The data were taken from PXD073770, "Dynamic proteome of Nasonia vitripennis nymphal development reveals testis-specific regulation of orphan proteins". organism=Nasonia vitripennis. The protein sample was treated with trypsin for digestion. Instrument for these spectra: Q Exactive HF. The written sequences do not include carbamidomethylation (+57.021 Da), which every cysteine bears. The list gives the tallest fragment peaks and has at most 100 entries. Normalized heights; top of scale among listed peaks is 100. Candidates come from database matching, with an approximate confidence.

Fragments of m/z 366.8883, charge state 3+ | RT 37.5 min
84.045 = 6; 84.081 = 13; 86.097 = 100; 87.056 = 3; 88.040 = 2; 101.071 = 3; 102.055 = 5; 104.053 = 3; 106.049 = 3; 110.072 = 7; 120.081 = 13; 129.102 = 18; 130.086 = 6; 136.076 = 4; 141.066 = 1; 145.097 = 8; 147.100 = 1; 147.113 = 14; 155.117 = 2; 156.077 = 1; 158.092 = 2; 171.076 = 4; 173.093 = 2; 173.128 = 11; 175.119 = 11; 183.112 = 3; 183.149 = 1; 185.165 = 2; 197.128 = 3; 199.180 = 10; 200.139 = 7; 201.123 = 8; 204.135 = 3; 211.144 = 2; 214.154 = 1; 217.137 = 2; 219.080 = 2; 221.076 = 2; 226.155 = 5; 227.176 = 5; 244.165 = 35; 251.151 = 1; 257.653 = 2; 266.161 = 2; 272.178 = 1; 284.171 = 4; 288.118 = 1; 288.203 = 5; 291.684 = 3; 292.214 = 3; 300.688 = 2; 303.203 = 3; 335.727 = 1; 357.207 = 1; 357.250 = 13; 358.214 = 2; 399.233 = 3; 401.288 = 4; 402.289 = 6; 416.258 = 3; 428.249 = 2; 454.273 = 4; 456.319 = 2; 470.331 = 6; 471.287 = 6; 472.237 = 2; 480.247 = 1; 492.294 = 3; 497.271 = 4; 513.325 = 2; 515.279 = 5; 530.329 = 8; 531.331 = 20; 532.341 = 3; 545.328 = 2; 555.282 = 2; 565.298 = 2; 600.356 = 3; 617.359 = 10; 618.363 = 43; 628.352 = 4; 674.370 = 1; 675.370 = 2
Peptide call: AKLDSLNIPK (prob. 0.99)
Modified residues: none | Chemical formula: C49H87N13O15 | Monoisotopic mass: 1097.6445 Da | Precursor mass error: -1.3 ppm | Bonds covered: 7 of 9 | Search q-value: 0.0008 | Observed mass: 1097.643 Da
Marked peaks:
imm K-NH3	84.081
imm L/I	86.097
imm N	87.056
imm D	88.040
y(1)-H2O	129.102
y(1)-NH3	130.086
y(1)	147.113
b(2)-NH3	183.112
b(2)	200.139
y(2)-H2O	226.155
y(2)	244.165
y(3)	357.250
b(4)	428.249
y(4)	471.287
b(5)-H2O	497.271
b(5)	515.279